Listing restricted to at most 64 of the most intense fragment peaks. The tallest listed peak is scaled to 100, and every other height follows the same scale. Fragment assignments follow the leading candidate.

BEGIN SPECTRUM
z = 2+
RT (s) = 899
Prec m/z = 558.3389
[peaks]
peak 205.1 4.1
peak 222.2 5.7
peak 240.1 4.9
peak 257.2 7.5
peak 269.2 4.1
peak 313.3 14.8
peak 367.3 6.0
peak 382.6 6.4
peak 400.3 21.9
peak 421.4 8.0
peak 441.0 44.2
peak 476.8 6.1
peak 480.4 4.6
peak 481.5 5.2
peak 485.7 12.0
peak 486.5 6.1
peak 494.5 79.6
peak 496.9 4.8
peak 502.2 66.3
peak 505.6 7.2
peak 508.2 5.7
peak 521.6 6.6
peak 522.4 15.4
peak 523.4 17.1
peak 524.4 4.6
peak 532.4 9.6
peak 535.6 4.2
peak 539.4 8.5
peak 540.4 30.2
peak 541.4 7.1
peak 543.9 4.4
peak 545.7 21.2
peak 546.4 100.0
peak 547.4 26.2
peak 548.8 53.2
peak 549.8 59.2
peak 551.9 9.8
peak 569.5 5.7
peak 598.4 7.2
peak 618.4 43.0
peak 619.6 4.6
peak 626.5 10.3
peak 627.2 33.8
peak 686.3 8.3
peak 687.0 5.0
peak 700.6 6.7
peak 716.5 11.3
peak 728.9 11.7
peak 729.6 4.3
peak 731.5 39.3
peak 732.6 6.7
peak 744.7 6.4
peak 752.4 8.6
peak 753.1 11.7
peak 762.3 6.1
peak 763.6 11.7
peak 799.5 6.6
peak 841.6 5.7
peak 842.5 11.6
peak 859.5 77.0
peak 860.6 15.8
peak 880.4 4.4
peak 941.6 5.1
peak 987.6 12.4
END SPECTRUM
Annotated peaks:
y3 +PQR	400.3
y5 +AF	618.4
y6 +I	731.5
y7 +Q	859.5
y8 +K	987.6
y8++	494.5
b2 +KK	257.2
b5 +QIA	569.5
b6 +F	716.5
b8 +PQ	941.6
y7-NH3	842.5
b2-NH3	240.1
b3-H2O	367.3
b4-H2O	480.4
prec-H2O++	549.8
y5 13C	619.6
y6 13C	732.6
y7 13C	860.6
Potential peptides:
- KKQIAFPQR [99%]
Calculated monoisotopic mass: 1114.6611 Da; Precursor error: +1.9 ppm; Share of listed intensity explained: 38%; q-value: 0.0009; From protein: Large ribosomal subunit protein uL29A (RPL35A, P0CX84); Residues: 106-114; Protein's organism: Saccharomyces cerevisiae; Measured neutral mass: 1114.663 Da; Order not fixed by the main ion series: P7-Q8

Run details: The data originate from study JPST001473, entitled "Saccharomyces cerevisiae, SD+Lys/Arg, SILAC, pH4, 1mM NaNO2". organism=Saccharomyces cerevisiae. Conditions of this sample: material: whole cells; medium: SD medium pH 4.0 with arginine and lysine; time: 1 h; extract: SDS-PAGE gel slice, trypsin digest; silac mix: light untreated control and heavy 1 mM NaNO2. Protease: trypsin. MS instrument: LTQ Orbitrap | fragmentation: CID. Low-resolution MS/MS; allow 0.5 m/z on fragment masses.